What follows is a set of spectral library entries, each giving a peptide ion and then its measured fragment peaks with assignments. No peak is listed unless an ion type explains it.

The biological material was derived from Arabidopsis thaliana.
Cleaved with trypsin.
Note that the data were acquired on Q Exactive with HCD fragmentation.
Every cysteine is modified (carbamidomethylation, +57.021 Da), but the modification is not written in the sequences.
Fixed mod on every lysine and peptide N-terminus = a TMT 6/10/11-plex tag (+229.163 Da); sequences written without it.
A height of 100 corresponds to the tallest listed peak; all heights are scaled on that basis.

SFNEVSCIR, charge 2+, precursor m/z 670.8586
112.089:5 "immonium R-NH3"
133.045:15 "immonium C(cam)"
158.095:7 "y1-NH3"
175.123:40 "y1"
230.174:100 "intact tag"
271.181:7 "y2-NH3"
288.204:6 "y2"
289.210:10 "a1"
317.207:21 "b1"
431.223:6 "y3-NH3"
535.270:13 "y4"
578.325:10 "b3"
634.336:16 "y5"
661.859:9 "p-H2O^2+"
662.345:11 "p-NH3^2+"
707.367:44 "b4"
806.430:15 "b5"
875.451:9 "b6-H2O"
877.434:8 "y7"
893.458:13 "b6"
1024.512:12 "y8"
1025.506:13 "a7"
1053.490:12 "b7"
1166.553:12 "b8"
How sure: high

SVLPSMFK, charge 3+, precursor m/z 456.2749
120.080:51 "immonium F"
157.096:10 "internal PS-CO"
167.081:7 "internal PS-H2O"
185.091:10 "internal PS"
230.169:38 "intact tag"
262.173:3 "y2^2+"
289.207:5 "a1"
317.200:32 "b1"
376.274:83 "y1"
388.274:22 "a2"
398.258:5 "b2-H2O"
416.269:87 "b2"
501.357:14 "a3"
523.342:78 "y2"
529.352:100 "b3"
626.406:4 "b4"
654.380:20 "y3"
695.427:18 "b5-H2O"
713.438:26 "b5"
741.413:19 "y4"
How sure: high